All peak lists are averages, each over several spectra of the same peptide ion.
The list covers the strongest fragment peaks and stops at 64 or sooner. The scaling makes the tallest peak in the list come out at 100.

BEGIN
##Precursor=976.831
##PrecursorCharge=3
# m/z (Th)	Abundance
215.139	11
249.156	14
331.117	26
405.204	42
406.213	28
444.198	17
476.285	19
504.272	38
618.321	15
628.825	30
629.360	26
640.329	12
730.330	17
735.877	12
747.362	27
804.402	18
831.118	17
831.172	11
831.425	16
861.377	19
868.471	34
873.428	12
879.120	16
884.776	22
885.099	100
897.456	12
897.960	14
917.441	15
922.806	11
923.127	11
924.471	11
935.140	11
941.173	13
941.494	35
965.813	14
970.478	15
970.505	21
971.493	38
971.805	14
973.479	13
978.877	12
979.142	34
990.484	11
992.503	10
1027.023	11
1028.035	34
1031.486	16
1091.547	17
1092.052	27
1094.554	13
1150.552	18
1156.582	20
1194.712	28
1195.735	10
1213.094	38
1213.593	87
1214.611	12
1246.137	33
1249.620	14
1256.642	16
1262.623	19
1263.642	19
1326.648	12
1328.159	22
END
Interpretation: YLQVNEELFSVHPEFLDPAAPSLQGK, probable, 90%
PTMs: none | Elemental formula: C135H202N32O41 | Cleavages seen: 10 of 25
Annotated peaks: {"a2": 249.156, "b3": 405.204, "a4": 476.285, "b4": 504.272, "b5": 618.321, "y6": 629.360, "b6-NH3": 730.330, "b6": 747.362, "y9": 868.471, "y24^3": 884.776, "y18^2": 970.505, "b8-H2O": 971.493, "b16^2": 973.479, "y19^2": 1027.023, "y20^2": 1091.547, "y20^2+i": 1092.052, "b20^2": 1150.552, "y22^2": 1213.094, "y22^2+i": 1213.593, "y23^2": 1262.623, "y24^2": 1326.648}

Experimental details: The origin of the sample is Zea mays. For these spectra the fragmentation method was CID.